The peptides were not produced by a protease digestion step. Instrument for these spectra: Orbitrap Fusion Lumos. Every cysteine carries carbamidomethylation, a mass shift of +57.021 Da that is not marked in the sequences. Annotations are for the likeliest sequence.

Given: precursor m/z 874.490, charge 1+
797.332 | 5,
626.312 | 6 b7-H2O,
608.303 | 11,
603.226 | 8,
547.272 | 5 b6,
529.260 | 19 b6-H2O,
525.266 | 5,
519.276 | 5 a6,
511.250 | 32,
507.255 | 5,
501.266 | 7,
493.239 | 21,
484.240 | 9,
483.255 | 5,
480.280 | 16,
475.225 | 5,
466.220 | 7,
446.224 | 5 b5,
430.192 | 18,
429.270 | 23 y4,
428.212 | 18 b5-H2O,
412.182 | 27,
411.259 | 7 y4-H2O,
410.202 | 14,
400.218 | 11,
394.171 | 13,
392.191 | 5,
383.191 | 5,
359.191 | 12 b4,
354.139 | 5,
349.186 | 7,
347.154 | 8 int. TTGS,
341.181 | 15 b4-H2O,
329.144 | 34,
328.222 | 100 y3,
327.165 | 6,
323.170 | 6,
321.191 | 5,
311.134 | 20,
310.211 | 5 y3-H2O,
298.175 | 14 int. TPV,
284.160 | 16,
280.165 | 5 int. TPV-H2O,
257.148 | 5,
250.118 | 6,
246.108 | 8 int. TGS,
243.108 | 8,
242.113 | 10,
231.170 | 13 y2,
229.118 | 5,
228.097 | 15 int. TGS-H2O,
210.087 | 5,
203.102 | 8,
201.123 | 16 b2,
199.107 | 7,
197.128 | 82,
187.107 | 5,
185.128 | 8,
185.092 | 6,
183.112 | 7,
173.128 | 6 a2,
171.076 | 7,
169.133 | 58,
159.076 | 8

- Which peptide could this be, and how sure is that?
  - VTTGSTPVL [99%]

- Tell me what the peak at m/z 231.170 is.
  The peak at m/z 231.170 is assigned to y2, which represents the last 2 residues (VL), charge 1+.

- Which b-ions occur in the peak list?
  b2, b4, b5 and b6.

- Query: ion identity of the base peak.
  m/z 328.222, ion y3, the last 3 residues (PVL), charge 1+.